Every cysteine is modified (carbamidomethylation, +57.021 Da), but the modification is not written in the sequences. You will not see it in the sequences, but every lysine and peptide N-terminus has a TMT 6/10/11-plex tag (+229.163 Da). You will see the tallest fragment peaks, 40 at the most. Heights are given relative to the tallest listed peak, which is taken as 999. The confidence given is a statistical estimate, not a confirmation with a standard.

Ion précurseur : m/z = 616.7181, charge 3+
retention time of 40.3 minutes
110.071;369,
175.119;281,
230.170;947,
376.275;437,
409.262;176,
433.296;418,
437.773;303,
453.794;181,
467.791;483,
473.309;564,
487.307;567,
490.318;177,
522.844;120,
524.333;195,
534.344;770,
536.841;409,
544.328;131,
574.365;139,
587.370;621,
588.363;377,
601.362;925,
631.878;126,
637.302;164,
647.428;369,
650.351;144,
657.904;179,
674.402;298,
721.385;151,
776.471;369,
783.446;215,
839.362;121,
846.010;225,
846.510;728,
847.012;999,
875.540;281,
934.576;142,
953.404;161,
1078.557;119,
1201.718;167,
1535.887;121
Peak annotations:
ion	m/z
tag ion	230.170
y1	376.275
b3(2+)	409.262
y2	433.296
b4(2+)	437.773
b5(2+)	487.307
y3	534.344
b6(2+)	536.841
int(KEG)	544.328
b7(2+)	601.362
y4	647.428
b8(2+)	657.904
y5	776.471
y6	875.540
b7	1201.718
Candidate: TKEGVVEITGK (prob. 99%)
Modified residues: only the fixed ones
Monoisotopic mass: 1847.1336 Da
Share of listed intensity explained: 47%
Bonds covered: 8 of 10
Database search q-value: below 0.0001
Species: Mus musculus
Order taken from the database: T1-E3

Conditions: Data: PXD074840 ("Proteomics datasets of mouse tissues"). The sample was taken from Mus musculus. Experimental condition: strain: C57BL/6N; sex: male and female mixed in TMT set. The proteins were cleaved with trypsin. Instrument and fragmentation method: Orbitrap Exploris 240, HCD.